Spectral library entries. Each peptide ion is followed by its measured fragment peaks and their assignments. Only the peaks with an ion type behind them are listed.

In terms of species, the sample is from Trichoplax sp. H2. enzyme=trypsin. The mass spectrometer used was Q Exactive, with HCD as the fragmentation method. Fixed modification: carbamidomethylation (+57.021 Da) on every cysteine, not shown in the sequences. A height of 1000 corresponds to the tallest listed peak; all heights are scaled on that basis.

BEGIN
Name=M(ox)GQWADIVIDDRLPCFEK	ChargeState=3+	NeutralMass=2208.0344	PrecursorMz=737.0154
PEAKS
<102.055, 265> "imm(E)"
<120.081, 1000> "imm(F)"
<129.102, 729> "y1-H2O"
<130.086, 324> "y1-NH3"
<141.066, 146> "b2-CH4SO"
<147.112, 430> "y1"
<159.091, 162> "imm(W)"
<205.063, 111> "b2"
<258.144, 114> "y2-H2O"
<269.123, 130> "b3-CH4SO"
<316.095, 137> "b3-NH3"
<333.122, 395> "b3"
<532.764, 303> "y8 2+"
<680.310, 133> "y5"
<752.887, 263> "y12 2+"
<810.401, 364> "y13 2+"
<845.919, 259> "y14 2+"
<1179.552, 135> "y9"
END
Probability correct: 0.99

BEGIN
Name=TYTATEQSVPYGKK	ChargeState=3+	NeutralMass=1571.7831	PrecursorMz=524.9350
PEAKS
<129.102, 213> "y1-H2O"
<130.086, 34> "y1-NH3"
<136.076, 395> "imm(Y)"
<145.097, 127> "int TA-CO"
<147.112, 127> "y1"
<155.081, 26> "int TA-H2O"
<173.092, 112> "int TA"
<186.124, 100> "int GK"
<203.103, 29> "int TE-CO"
<213.086, 37> "int TE-H2O"
<231.097, 31> "int TE"
<237.123, 1000> "a2"
<265.118, 131> "b2"
<296.677, 28> "y5 2+"
<318.143, 29> "int PYG"
<332.229, 46> "y3"
<338.168, 46> "a3"
<359.156, 29> "int TEQ"
<446.239, 91> "int PYGK"
<495.290, 32> "y4"
<568.806, 31> "y10 2+"
<592.345, 603> "y5"
<604.320, 29> "y11 2+"
<645.839, 39> "y12-H2O 2+"
<654.844, 89> "y12 2+"
<691.409, 30> "y6"
<778.445, 85> "y7"
<889.474, 30> "y8-NH3"
END
Probability correct: 0.99